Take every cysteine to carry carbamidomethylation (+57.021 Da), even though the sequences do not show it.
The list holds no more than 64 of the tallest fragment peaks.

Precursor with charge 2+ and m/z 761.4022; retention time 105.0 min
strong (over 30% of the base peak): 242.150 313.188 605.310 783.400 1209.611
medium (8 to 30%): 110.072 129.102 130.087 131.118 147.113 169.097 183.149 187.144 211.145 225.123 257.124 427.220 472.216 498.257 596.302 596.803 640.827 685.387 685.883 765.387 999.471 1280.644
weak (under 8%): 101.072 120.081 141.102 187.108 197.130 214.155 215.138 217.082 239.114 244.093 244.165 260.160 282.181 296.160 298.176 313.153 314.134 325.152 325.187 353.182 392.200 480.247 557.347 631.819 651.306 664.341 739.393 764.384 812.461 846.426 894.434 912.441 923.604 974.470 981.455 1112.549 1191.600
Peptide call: LQAPLSEPTLSQHT
Confidence in the match: very strong
Chemical formula: C66H108N18O23 | Bond coverage: 8 of 13 | Source protein: Transmembrane protein 214 (TMEM214, Q6NUQ4) | Taxon: Homo sapiens | Order not fixed by the main ion series: L1-Q2, P8-L10, S11-Q12, H13-T14
Peak assignments: immonium Q = 101.072 | immonium H = 110.072 | internal AP-28 = 141.102 | internal AP = 169.097 | internal PL-28 = 183.149 | internal TL-28 = 187.144 | internal TL-18 = 197.130 | internal PL = 211.145 | a2 = 214.155 | internal TL = 215.138 | internal SE = 217.082 | b2-17 = 225.123 | y2-18 = 239.114 | b2 = 242.150 | y2 = 257.124 | internal APL = 282.181 | b3-17 = 296.160 | internal PLS = 298.176 | b3 = 313.188 | internal SEP = 314.134 | y7(2+) = 392.200 | internal PLSE = 427.220 | y4 = 472.216 | y11-18(2+) = 596.302 | y11-17(2+) = 596.803 | y11(2+) = 605.310 | y12-18(2+) = 631.819 | y12(2+) = 640.827 | internal PTLSQH = 664.341 | b7 = 739.393 | y7-18 = 765.387 | y7 = 783.400 | y8-18 = 894.434 | y8 = 912.441 | y9-18 = 981.455 | y9 = 999.471 | y10 = 1112.549 | y11-18 = 1191.600 | y11 = 1209.611 | y12 = 1280.644

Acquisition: Sample organism: Homo sapiens. Conditions of this sample: method: Q Exactive, LC-MS/MS. Fragmentation = HCD.